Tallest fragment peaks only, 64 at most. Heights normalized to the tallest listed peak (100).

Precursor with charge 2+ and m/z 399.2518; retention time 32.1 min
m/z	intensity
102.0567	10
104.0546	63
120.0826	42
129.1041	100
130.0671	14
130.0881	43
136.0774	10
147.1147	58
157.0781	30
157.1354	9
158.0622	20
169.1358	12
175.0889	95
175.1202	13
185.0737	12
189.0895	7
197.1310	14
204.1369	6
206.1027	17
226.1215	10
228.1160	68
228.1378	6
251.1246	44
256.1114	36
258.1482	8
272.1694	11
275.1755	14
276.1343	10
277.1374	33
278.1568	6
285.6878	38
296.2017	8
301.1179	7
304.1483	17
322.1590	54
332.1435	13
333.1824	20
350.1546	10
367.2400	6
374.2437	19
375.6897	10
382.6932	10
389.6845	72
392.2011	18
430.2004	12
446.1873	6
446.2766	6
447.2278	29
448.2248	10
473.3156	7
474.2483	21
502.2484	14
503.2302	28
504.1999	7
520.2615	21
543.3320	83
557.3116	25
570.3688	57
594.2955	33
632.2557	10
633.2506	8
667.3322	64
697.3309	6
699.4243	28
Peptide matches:
* AGVPVVAGK (high)
Modifications: none | Error: +10.5 ppm | Bond coverage: 6 of 8 | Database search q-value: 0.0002 | Source protein: Signal recognition particle receptor FtsY (ftsY, A0A9Q3T0A0) | Protein's organism: Leuconostoc gasicomitatum | Residues the ladder does not order: A1-V3
Peak identities: 129.1041 y1-H2O; 147.1147 y1; 570.3688 y6; 130.0881 y1-NH3; 285.6878 y6²⁺; 374.2437 y4; 275.1755 y3; 258.1482 y3-NH3; 473.3156 y5; 228.1378 b3; 204.1369 y2

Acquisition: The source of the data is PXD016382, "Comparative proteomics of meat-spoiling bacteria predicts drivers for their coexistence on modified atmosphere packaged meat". The sample: material: bacterial cells; medium: meat simulation medium; time: exponential growth phase. Digestion: trypsin. Spectra were recorded on Q Exactive HF-X using HCD fragmentation.